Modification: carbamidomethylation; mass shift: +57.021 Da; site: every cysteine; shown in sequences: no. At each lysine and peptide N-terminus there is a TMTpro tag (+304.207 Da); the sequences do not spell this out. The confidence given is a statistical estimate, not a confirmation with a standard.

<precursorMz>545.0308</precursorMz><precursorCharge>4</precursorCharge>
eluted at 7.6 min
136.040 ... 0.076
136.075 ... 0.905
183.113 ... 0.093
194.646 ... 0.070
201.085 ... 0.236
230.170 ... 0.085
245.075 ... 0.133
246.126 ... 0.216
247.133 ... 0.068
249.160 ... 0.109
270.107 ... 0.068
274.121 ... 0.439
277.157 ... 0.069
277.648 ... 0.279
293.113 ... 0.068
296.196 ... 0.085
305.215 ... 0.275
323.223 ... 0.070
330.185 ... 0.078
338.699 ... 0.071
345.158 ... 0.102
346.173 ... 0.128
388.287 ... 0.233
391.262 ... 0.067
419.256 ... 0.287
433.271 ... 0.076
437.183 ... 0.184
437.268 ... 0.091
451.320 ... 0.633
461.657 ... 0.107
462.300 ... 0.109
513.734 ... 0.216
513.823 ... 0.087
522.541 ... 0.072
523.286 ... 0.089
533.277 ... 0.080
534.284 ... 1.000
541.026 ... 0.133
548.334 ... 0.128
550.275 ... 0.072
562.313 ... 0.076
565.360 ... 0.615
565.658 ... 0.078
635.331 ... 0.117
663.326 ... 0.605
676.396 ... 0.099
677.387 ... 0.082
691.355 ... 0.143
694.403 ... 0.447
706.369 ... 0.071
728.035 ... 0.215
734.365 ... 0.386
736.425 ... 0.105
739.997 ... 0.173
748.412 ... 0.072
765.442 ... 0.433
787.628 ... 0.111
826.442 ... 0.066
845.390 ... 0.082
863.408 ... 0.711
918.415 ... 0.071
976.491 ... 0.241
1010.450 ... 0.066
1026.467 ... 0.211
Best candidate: NDEAEYICIAENK
Confidence in the match: near certain
Mods: only the fixed ones
Chemical formula: C81[13C]14H151N19[15N]4O32S
Mass error: -1.2 ppm
Explained intensity: 69%
Backbone bonds with an ion: 10 of 12
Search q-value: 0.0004
Source protein: Neural cell adhesion molecule 1 (NCAM1, P13591)
Residues: 280-292
Species: Homo sapiens
Precursor neutral mass: 2176.094 Da
Order not shown by the fragments: I7-I9
Assigned peaks: 136.075 -> Y immonium, 201.085 -> int(EA), 245.075 -> int(DE), 246.126 -> int(IC-CO), 274.121 -> int(IC), 293.113 -> int(EY), 305.215 -> intact tag, 338.699 -> y3-H2O++, 345.158 -> int(CIA), 391.262 -> a1+, 419.256 -> b1+, 437.183 -> int(YIC), 451.320 -> y1+, 534.284 -> b2+, 548.334 -> y2-NH3+, 565.360 -> y2+, 635.331 -> a3+, 663.326 -> b3+, 676.396 -> y3-H2O+, 677.387 -> y3-NH3+, 694.403 -> y3+, 706.369 -> a4+, 734.365 -> b4+, 748.412 -> y4-NH3+, 765.442 -> y4+, 845.390 -> b5-H2O+, 863.408 -> b5+, 1026.467 -> b6+

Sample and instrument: Organism(s): Homo sapiens. Conditions of this sample: run type: fraction series; material: spinal cord tissue; extract: high-pH reversed-phase peptide fraction; fraction: 49. Peptides were produced with trypsin as the protease. Spectra were acquired by HCD fragmentation; the instrument was Orbitrap Astral.